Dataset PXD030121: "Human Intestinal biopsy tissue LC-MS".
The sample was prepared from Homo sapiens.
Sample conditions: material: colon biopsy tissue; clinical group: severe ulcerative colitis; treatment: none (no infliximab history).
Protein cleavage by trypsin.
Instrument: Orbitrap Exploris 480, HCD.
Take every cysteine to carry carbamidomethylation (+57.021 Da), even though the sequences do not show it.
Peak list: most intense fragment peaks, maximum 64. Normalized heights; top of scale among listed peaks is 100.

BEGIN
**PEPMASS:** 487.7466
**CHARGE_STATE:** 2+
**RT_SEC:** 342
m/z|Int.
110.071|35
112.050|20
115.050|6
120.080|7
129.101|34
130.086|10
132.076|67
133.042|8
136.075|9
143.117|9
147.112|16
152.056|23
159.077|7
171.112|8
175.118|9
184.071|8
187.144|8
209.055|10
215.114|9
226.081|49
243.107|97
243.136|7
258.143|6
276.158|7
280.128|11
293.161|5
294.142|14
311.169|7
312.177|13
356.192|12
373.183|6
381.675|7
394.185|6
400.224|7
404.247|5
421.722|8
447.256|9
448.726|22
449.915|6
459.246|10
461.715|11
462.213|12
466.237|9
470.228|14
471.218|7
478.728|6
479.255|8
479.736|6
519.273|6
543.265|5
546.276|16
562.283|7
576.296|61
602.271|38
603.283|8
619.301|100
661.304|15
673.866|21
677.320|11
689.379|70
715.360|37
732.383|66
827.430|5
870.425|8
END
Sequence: NQIGDK(carb)EK (fairly confident, 90%)
Modifications: carbamylation on K6
Share of listed intensity explained: 45%
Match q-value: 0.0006
Species: Homo sapiens
Order not fixed by the main ion series: N1-Q2
Ion assignments:
- 129.101: y1-H2O+
- 130.086: y1-NH3+
- 143.117: internal IG-CO
- 147.112: y1+
- 171.112: internal IG
- 215.114: a2+
- 226.081: b2-NH3+
- 243.107: b2+
- 258.143: y2-H2O+
- 276.158: y2+
- 356.192: b3+
- 421.722: y7-H2O++
- 447.256: y3+
- 562.283: y4+
- 602.271: y5-NH3+
- 619.301: y5+
- 715.360: y6-NH3+
- 732.383: y6+